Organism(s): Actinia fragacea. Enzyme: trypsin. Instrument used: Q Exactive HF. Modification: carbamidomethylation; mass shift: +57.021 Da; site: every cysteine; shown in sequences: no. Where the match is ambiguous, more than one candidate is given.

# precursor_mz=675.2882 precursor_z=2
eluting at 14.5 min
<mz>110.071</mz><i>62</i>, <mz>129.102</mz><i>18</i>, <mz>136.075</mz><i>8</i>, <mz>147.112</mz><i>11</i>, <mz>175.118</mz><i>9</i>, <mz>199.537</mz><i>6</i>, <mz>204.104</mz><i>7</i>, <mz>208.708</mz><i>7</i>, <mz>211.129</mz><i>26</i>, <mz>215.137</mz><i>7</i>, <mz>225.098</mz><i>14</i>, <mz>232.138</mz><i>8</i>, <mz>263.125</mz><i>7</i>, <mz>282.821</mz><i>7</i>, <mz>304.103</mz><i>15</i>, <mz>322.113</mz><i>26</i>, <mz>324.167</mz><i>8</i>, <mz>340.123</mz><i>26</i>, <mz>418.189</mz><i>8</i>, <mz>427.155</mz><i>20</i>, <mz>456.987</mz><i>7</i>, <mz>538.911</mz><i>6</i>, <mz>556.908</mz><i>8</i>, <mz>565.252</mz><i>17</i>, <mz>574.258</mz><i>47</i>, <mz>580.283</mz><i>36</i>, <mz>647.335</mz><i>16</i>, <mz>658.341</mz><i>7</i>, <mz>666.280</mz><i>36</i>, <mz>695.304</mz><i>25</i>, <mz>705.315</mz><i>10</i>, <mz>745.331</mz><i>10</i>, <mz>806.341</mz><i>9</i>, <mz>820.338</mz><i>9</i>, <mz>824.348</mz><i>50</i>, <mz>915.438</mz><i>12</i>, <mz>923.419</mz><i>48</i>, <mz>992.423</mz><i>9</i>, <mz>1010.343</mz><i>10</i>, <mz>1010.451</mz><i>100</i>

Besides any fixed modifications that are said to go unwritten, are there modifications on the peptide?
No modifications to list.

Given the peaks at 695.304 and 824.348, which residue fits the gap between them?
The residue mass of glutamate (E) is 129.043, which matches the gap of 129.044.

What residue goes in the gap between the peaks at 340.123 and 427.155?
They sit 87.032 apart, and that matches serine (S) (residue mass 87.032).

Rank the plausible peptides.
* DSHSVEDYQGGR | 99%

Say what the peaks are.
1010.451 (y9); 110.071 (imm(H)); 824.348 (y7); 923.419 (y8); 574.258 (y10++); 666.280 (p-H2O++); 580.283 (y5); 340.123 (b3); 322.113 (b3-H2O); 695.304 (y6); 427.155 (b4); 565.252 (y10-H2O++); 225.098 (int SH); 175.118 (y1); 806.341 (y7-H2O); 232.138 (y2); 324.167 (int HSV); 136.075 (imm(Y))